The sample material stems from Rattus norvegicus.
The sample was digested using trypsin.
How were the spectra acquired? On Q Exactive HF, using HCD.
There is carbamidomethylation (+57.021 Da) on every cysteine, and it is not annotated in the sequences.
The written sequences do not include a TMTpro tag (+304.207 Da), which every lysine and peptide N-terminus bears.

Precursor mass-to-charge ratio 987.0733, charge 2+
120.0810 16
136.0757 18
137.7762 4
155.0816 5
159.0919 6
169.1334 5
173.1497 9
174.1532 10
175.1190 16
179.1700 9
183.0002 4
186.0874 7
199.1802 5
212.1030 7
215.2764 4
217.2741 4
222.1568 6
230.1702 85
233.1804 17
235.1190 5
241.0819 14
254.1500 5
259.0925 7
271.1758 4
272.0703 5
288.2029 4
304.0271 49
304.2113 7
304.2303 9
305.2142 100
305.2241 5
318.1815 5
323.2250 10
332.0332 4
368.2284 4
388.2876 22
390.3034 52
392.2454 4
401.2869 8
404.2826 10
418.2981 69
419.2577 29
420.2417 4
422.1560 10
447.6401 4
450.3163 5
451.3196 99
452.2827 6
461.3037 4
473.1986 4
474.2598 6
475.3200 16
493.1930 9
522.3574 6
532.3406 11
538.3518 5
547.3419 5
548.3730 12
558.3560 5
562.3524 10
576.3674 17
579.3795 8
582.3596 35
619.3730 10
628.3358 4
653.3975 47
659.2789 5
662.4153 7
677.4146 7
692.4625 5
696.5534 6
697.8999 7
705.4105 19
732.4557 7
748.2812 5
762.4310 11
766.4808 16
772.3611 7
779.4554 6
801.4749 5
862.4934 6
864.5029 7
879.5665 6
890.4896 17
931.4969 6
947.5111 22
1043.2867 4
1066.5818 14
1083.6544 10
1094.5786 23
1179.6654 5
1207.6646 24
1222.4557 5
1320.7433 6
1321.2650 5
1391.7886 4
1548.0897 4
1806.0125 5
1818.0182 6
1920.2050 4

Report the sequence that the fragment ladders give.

Precursor record: m/z 987.0733 | charge 2+ | neutral mass 1972.132 Da.

y series | from C-terminus | start H2O + H+ (19.018):
y1 451.3196: +432.3018 = K(+304.21)
y2 582.3596: +131.0400 = M
y3 653.3975: +71.0379 = A
y4 766.4808: +113.0833 = L/I
y5 879.5665: +113.0857 = L/I
y7 1083.6544: +204.0879 = maybe F + G; order not shown
Gap from the last y ion to MH+: 889.48 = residues not identified by this step

b ladder (N-terminus first), start = proton (1.007):
b1 418.2981: +417.2908 = L/I with the terminal +304.21
b2 475.3200: +57.0219 = G
b3 576.3674: +101.0474 = T
b4 705.4105: +129.0431 = E
b5 762.4310: +57.0205 = G
b6 890.4896: +128.0586 = Q
b7 947.5111: +57.0215 = G
b8 1094.5786: +147.0675 = F
b9 1207.6646: +113.0860 = L/I
b10 1320.7433: +113.0787 = L/I
b11 1391.7886: +71.0453 = A
Whole peptide (MH+, less water) minus the last b ion: 563.34 = maybe K(+304.21) + M; order not shown

Assigned peptide IGTEGQGFLIAMK, theoretical mass 1972.131 Da. The mass differences alone cannot distinguish L from I.

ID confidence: 0.99
Peaks accounted for:
305.2142  whole tag
451.3196  y1
418.2981  b1
390.3034  a1
653.3975  y3
582.3596  y2
1207.6646  b9
1094.5786  b8
947.5111  b7
705.4105  b4
890.4896  b6
576.3674  b3
120.0810  immonium F
475.3200  b2
766.4808  y4
1066.5818  a8
548.3730  a3
762.4310  b5
1083.6544  y7
186.0874  int GQ
677.4146  a4
1320.7433  b10
862.4934  a6
879.5665  y5
1179.6654  a9
558.3560  b3-H2O
318.1815  int GFL
1391.7886  b11